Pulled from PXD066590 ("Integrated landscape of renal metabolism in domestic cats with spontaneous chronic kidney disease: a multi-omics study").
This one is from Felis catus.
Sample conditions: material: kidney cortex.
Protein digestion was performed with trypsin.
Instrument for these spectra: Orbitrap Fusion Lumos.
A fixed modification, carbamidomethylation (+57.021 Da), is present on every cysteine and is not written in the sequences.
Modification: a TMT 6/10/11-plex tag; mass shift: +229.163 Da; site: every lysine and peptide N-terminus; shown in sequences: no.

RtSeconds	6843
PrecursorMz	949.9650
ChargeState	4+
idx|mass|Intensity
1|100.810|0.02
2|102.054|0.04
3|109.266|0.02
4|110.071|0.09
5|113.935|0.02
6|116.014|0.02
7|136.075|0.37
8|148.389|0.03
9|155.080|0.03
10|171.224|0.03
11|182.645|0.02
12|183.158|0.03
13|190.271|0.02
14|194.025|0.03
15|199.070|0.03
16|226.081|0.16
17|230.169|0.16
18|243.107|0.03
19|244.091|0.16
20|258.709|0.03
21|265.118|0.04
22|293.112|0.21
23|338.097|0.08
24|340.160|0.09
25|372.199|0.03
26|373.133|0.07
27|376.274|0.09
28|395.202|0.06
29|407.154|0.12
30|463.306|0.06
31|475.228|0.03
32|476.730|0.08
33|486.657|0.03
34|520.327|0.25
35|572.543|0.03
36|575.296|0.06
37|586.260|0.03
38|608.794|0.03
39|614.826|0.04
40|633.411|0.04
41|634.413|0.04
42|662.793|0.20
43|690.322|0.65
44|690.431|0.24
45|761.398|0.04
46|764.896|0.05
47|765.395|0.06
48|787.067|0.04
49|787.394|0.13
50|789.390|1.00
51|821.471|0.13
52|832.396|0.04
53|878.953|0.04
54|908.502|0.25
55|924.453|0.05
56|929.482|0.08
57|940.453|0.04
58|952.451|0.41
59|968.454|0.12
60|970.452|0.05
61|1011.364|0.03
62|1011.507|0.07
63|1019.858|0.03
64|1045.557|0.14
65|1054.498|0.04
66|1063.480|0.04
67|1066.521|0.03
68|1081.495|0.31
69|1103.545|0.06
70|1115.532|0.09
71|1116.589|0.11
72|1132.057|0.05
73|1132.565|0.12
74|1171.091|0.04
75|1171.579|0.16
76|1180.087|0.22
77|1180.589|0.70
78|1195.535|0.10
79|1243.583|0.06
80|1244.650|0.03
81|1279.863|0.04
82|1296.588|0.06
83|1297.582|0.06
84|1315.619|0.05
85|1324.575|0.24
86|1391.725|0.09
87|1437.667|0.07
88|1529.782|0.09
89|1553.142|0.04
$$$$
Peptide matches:
#1 SGNSDVYENEIPGGQYTN[+0.9840]LHFQAHSMGLGSK	fairly confident
Modifications: deamidation on N18
Elemental formula: C159[13C]8H252N42[15N]2O55S
Calculated mass: 3795.8204 Da
Explained intensity: 79%
Protein's organism: Felis catus
Residues the ladder does not order: S1-S4, G14-Y16, N18-L19
Fragment annotation: 789.39 -> b6 | 1180.59 -> y20 2+ | 690.32 -> b5 | 952.45 -> b7 | 136.08 -> imm(Y) | 1081.50 -> b8 | 520.33 -> y3 | 908.50 -> y7 | 1324.58 -> b10 | 690.43 -> y5 | 293.11 -> internal-YE | 226.08 -> internal-EN-H2O | 230.17 -> whole tag | 244.09 -> internal-EN | 1171.58 -> y20-H2O 2+ | 1045.56 -> y8 | 787.39 -> y20 3+ | 821.47 -> y6 | 1132.57 -> y19 2+ isotope | 407.15 -> internal-YEN | 1116.59 -> y9 | 1195.54 -> b9 | 376.27 -> y1 | 1391.73 -> y11 | 110.07 -> imm(H) | 340.16 -> internal-PGGQ | 929.48 -> y15 2+ | 373.13 -> internal-ENE | 1437.67 -> b11 | 1297.58 -> a10 isotope | 1296.59 -> a10 | 1103.55 -> y18 2+ | 463.31 -> y2 | 765.40 -> y12 2+ isotope | 575.30 -> b4 | 764.90 -> y12 2+ | 924.45 -> a7 | 1132.06 -> y19 2+ | 878.95 -> y14 2+ | 102.05 -> imm(E) | 1063.48 -> b8-H2O | 265.12 -> internal-YT | 761.40 -> a6 | 633.41 -> y4 | 1066.52 -> y17-NH3 2+ | 1244.65 -> y10 | 243.11 -> internal-GGQ | 155.08 -> internal-PG